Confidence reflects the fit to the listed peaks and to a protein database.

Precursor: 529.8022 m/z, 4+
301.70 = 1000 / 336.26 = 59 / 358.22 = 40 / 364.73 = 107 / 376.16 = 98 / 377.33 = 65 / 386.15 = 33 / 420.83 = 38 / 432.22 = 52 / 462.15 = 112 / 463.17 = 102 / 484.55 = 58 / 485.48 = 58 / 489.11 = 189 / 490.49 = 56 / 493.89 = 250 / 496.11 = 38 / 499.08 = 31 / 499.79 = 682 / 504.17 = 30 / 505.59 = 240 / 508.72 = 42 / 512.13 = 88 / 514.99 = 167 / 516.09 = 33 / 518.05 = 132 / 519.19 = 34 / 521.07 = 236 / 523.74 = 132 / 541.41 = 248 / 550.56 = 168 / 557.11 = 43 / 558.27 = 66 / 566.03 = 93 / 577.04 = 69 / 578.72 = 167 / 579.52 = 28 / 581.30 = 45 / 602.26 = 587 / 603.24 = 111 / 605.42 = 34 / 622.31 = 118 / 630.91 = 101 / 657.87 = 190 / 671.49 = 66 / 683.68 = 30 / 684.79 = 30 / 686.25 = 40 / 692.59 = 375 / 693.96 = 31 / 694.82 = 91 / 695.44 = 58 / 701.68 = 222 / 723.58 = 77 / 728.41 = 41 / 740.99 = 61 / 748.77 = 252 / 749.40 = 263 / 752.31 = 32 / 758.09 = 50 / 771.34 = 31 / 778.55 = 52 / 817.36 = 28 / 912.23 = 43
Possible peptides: {"(tmt)-TLNLGQNC(cam)IASLPEK(tmt)": "99%"}
Elemental formula: C86[13C]8H160N22[15N]2O28S; Theoretical neutral mass: 2115.1764 Da; Bonds covered: 9 of 14; From protein: Volume-regulated anion channel subunit LRRC8D (Lrrc8d, Q8BGR2); Protein's organism: Mus musculus; Stretches of unproven order: T1-N3, N7-C8, I9-A10, P13-E14
Peak annotations:
  301.70 y3++
  602.26 y3+
  692.59 b11-H2O++
  493.89 y7++
  701.68 b11++
  657.87 b10++
  603.24 y3+ isotope
  630.91 y9++
  376.16 y1+
  566.03 b8++
  694.82 y10++
  671.49 b4+
  558.27 b3+
  728.41 b5+

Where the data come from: Species listed for the study: Homo sapiens and Mus musculus. Enzyme: trypsin. The technique used to fragment the peptides was CID. Fragments were measured at unit resolution, so match them within 0.5 m/z.